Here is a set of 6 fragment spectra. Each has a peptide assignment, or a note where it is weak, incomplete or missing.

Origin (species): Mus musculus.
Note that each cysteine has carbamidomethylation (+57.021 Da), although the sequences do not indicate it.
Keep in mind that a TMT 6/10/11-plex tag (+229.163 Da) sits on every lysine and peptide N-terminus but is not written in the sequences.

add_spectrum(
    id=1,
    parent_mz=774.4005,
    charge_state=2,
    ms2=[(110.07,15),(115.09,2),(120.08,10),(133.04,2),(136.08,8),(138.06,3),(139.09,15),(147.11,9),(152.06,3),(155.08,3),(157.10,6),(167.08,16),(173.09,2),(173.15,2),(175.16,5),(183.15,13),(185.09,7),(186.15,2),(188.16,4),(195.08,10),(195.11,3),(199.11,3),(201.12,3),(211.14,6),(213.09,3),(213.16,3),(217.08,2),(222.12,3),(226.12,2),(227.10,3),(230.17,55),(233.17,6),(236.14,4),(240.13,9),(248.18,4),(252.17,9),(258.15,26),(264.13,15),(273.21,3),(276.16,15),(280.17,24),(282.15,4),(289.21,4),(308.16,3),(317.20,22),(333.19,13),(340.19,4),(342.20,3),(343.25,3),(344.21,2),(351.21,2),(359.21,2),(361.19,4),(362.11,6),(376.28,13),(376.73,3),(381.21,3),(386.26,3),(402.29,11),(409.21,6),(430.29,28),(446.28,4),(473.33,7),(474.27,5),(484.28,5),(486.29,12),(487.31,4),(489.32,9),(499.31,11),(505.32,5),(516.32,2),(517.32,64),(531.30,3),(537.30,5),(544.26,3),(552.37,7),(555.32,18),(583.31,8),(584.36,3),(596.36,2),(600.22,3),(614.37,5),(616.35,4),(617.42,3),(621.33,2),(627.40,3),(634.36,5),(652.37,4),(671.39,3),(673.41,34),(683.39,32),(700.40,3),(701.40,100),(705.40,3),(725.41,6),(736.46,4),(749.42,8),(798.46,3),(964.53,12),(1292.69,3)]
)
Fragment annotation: {"376.28": "y1 +K", "473.33": "y2 +P", "343.25": "b1 +L", "430.29": "b2 +S", "683.39": "y4-H2O", "499.31": "b3-H3PO4", "402.29": "a2", "725.41": "precursor-H3PO4 2+", "136.08": "imm Y", "230.17": "cleaved tag"}
Call: LSS(+79.97)SYNNPK
Probability correct: 50%
Other contenders: LSSS(+79.97)YNNPK (35%); LSSSY(+79.97)NNPK (10%)
Same sequence; the site is what is uncertain.

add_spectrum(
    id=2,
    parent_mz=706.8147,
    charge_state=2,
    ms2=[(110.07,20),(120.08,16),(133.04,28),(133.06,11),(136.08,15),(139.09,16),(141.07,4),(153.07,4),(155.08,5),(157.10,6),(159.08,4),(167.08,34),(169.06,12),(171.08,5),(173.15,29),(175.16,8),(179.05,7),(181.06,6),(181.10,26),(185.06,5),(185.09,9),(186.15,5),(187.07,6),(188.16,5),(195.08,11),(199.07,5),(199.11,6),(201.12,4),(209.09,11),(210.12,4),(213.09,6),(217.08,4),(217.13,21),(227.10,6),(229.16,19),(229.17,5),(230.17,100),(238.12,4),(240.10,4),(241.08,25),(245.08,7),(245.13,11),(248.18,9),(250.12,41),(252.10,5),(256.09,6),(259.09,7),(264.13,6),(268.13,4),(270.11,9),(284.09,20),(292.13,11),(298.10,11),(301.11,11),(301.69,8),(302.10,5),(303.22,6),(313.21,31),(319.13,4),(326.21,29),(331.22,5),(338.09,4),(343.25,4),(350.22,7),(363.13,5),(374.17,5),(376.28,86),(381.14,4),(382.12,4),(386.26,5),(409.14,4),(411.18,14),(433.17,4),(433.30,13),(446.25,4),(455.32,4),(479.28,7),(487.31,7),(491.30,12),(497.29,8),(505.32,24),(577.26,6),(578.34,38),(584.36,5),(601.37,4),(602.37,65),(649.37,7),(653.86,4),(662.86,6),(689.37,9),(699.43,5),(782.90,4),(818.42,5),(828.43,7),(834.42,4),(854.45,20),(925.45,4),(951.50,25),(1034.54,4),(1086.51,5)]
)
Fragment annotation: no assignments
Call: not identified

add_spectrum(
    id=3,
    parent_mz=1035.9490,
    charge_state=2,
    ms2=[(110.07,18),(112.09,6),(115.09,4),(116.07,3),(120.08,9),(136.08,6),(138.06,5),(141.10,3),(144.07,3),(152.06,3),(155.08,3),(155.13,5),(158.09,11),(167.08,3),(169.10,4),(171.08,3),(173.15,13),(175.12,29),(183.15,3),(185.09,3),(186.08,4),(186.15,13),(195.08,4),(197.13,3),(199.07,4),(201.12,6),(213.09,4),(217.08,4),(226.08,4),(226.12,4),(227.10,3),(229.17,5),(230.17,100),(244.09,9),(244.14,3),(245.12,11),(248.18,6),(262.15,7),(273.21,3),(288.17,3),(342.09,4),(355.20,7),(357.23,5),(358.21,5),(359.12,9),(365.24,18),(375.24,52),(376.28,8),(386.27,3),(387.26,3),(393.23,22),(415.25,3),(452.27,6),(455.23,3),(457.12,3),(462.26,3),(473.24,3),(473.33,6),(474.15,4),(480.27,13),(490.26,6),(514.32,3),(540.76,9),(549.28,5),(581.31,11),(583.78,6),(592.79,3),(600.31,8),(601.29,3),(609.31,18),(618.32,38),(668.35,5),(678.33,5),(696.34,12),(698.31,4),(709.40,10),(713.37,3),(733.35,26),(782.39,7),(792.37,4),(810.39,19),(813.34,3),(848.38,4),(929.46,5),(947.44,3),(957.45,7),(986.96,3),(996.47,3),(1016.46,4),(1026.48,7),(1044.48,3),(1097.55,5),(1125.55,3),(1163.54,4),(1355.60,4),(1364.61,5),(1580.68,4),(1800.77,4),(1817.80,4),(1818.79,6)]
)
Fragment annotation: {"175.12": "y1 +R", "262.15": "y2 +S", "375.24": "y3 +L", "490.26": "y4 +D", "618.32": "y5 +Q", "733.35": "y6 +D", "848.38": "y7 +D", "947.44": "y8 +V", "393.23": "b1 +Y", "480.27": "b2 +S", "609.31": "b3 +E", "696.34": "b4 +S", "810.39": "b5 +N", "957.45": "b6 +F", "158.09": "y1-NH3", "244.14": "y2-H2O", "245.12": "y2-NH3", "357.23": "y3-H2O", "358.21": "y3-NH3", "473.24": "y4-NH3", "600.31": "y5-H2O", "601.29": "y5-NH3", "1016.46": "y9-H3PO4", "1163.54": "y10-H3PO4", "1364.61": "y12-H3PO4", "1580.68": "y14-H3PO4", "462.26": "b2-H2O", "678.33": "b4-H2O", "792.37": "b5-H2O", "1026.48": "b7-H3PO4", "1125.55": "b8-H3PO4", "1355.60": "b10-H3PO4", "365.24": "a1", "452.27": "a2", "581.31": "a3", "668.35": "a4", "782.39": "a5", "929.46": "a6", "986.96": "precursor-H3PO4 2+", "199.07": "int(SE-H2O)", "201.12": "int(LS)", "217.08": "int(SE)", "244.09": "int(DQ)", "359.12": "int(DDQ)", "474.15": "int(DDQD)", "112.09": "imm R-NH3", "120.08": "imm F", "136.08": "imm Y", "230.17": "cleaved tag"}
Call: YSESNFS(+79.97)VDDQDLSR
Probability correct: 99%
Bond coverage: 14 of 14
Stretches of unproven order: none

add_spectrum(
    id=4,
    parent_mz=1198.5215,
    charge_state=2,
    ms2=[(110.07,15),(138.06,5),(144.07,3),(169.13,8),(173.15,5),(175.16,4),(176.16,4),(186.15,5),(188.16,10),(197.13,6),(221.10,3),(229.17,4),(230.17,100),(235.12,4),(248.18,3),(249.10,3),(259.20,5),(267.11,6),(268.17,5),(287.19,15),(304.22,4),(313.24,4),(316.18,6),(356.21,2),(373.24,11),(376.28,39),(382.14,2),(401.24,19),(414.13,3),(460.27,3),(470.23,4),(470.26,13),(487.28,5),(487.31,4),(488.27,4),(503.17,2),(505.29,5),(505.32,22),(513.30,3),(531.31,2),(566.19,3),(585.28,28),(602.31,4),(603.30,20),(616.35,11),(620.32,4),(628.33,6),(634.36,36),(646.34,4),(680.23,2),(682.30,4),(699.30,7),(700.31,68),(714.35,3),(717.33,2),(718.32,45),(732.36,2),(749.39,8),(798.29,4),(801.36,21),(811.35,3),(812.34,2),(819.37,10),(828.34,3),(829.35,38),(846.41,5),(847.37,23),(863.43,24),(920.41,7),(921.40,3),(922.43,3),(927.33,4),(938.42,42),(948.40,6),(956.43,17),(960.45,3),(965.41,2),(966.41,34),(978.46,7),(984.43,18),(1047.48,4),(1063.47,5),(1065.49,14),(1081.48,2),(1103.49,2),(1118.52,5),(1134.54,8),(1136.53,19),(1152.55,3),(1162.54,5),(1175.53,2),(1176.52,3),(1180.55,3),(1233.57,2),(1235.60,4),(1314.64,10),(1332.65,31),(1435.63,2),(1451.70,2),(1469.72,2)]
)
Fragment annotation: {"376.28": "y1 +K", "505.32": "y2 +E", "634.36": "y3 +E", "749.39": "y4 +D", "863.43": "y5 +N", "978.46": "y6 +D", "1065.49": "y7 +S", "1136.53": "y8 +A", "1235.60": "y9 +V", "1332.65": "y10 +P", "1469.72": "y11 +H", "287.19": "b1 +G", "401.24": "b2 +N", "798.29": "b5 +S(+79.97)DD", "927.33": "b6 +E", "487.31": "y2-H2O", "616.35": "y3-H2O", "732.36": "y4-NH3", "846.41": "y5-NH3", "960.45": "y6-H2O", "1047.48": "y7-H2O", "1118.52": "y8-H2O", "1314.64": "y10-H2O", "1451.70": "y11-H2O", "470.26": "b3-H3PO4", "585.28": "b4-H3PO4", "700.31": "b5-H3PO4", "829.35": "b6-H3PO4", "966.41": "b7-H3PO4", "1063.47": "b8-H3PO4", "1162.54": "b9-H3PO4", "1233.57": "b10-H3PO4", "1435.63": "b12-H3PO4", "718.32": "b12-H3PO4 2+", "259.20": "a1", "373.24": "a2", "169.13": "int(PV-CO)", "197.13": "int(PV)", "235.12": "int(HP)", "249.10": "int(EH-H2O)", "267.11": "int(EH)", "268.17": "int(PVA)", "382.14": "int(DEH)", "470.23": "int(PVASD)", "110.07": "imm H", "230.17": "cleaved tag"}
Call: GNS(+79.97)DDEHPVASDNDEEK
Probability correct: 99%
Bond coverage: 14 of 16
Stretches of unproven order: S3-D5

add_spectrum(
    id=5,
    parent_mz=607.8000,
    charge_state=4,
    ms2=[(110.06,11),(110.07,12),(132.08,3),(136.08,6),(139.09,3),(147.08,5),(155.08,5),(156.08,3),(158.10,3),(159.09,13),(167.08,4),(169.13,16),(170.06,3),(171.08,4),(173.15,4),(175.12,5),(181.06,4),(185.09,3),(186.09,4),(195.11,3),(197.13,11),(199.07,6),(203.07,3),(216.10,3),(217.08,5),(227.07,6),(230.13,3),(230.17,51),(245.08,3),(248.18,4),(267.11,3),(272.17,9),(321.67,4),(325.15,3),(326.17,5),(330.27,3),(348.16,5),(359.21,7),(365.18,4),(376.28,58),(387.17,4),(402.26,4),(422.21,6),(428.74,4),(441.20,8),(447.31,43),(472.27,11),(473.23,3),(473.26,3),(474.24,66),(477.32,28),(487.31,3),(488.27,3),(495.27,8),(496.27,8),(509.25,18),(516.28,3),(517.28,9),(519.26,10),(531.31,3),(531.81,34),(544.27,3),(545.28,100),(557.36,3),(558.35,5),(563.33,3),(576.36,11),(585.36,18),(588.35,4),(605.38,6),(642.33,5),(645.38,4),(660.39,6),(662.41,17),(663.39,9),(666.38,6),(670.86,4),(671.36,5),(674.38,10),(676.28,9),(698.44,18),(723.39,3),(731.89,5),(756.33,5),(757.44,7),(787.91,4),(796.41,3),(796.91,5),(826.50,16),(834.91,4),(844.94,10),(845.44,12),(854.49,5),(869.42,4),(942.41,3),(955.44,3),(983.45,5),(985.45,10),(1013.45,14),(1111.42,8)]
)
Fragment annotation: {"376.28": "y1 +K", "447.31": "y2 +A", "576.36": "y3 +E", "663.39": "y4 +S", "359.21": "b1 +E", "474.24": "b2 +D", "545.28": "b3 +A", "642.33": "b4 +P", "983.45": "b7 +PED", "670.86": "b8 2+ +K", "558.35": "y3-H2O", "645.38": "y4-H2O", "942.41": "y6-NH3", "674.38": "y8-H3PO4 2+", "731.89": "y9-H3PO4 2+", "796.41": "y10-H3PO4 2+", "844.94": "y11-H3PO4 2+", "517.28": "a3", "230.17": "cleaved tag", "671.36": "b8 2+ 13C", "796.91": "y10-H3PO4 2+ 13C", "845.44": "y11-H3PO4 2+ 13C"}
Call: EDAPPEDKES(+79.97)ESEAK
Probability correct: 85%
Other contenders: EDAPPEDKESES(+79.97)EAK (15%)
Same sequence; the site is what is uncertain.
Bond coverage: 10 of 14
Stretches of unproven order: P5-D7, E9-E11

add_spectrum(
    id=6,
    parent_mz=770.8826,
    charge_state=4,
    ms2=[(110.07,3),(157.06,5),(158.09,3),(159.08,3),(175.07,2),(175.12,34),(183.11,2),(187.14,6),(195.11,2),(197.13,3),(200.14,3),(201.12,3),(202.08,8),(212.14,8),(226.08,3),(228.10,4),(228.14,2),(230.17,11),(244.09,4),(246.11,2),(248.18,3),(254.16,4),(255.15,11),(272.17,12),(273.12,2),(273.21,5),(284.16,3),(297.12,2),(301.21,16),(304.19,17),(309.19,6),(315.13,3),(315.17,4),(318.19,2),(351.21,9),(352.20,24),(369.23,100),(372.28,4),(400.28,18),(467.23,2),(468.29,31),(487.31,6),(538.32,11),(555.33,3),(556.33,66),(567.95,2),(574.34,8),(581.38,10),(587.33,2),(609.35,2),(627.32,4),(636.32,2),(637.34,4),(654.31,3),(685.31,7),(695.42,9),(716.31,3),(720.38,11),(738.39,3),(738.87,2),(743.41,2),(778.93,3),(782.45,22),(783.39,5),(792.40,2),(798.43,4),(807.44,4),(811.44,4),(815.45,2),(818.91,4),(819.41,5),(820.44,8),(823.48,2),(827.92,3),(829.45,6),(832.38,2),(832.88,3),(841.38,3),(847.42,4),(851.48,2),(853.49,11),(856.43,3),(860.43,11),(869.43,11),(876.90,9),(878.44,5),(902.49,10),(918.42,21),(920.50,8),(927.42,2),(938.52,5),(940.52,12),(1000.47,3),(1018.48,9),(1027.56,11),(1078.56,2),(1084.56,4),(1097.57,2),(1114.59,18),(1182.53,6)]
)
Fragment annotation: {"175.12": "y1 +R", "272.17": "y2 +P", "369.23": "y3 +P", "468.29": "y4 +V", "581.38": "y5 +I", "695.42": "y6 +N", "782.45": "y7 +S", "853.49": "y8 +A", "940.52": "y9 +S", "1027.56": "y10 +S", "1114.59": "y11 +S", "301.21": "b1 +A", "400.28": "b2 +V", "487.31": "b3 +S", "654.31": "b4 +S(+79.97)", "685.31": "b10 2+", "841.38": "b14 2+", "876.90": "b15 2+ +A", "927.42": "b16 2+ +T", "158.09": "y1-NH3", "254.16": "y2-H2O", "255.15": "y2-NH3", "351.21": "y3-H2O", "352.20": "y3-NH3", "1097.57": "y11-NH3", "556.33": "b4-H3PO4", "851.48": "b7-H3PO4", "1018.48": "b8-H3PO4", "636.32": "b10-H3PO4 2+", "792.40": "b14-H3PO4 2+", "832.38": "b14-H2O 2+", "827.92": "b15-H3PO4 2+", "878.44": "b16-H3PO4 2+", "918.42": "b16-H2O 2+", "273.21": "a1", "372.28": "a2", "157.06": "int(SS-H2O)", "159.08": "int(SA)", "175.07": "int(SS)", "183.11": "int(IS-H2O)", "195.11": "int(PP)", "197.13": "int(VP)", "200.14": "int(NI-CO)", "201.12": "int(IS)", "202.08": "int(SN)", "228.10": "int(SSA-H2O)", "228.14": "int(NI)", "246.11": "int(SSA)", "273.12": "int(ASN)", "315.17": "int(SNI)", "716.31": "int(PPTS(+79.97)PR)", "230.17": "cleaved tag", "832.88": "b14-H2O 2+ 13C"}
Call: AVSS(+79.97)PPTS(+79.97)PRPGSAATISSSASNIVPPR
Probability correct: 75%
Other contenders: AVSSPPT(+79.97)S(+79.97)PRPGSAATISSSASNIVPPR (10%); AVSS(+79.97)PPTSPRPGS(+79.97)AATISSSASNIVPPR (5%)
Same sequence; the site is what is uncertain.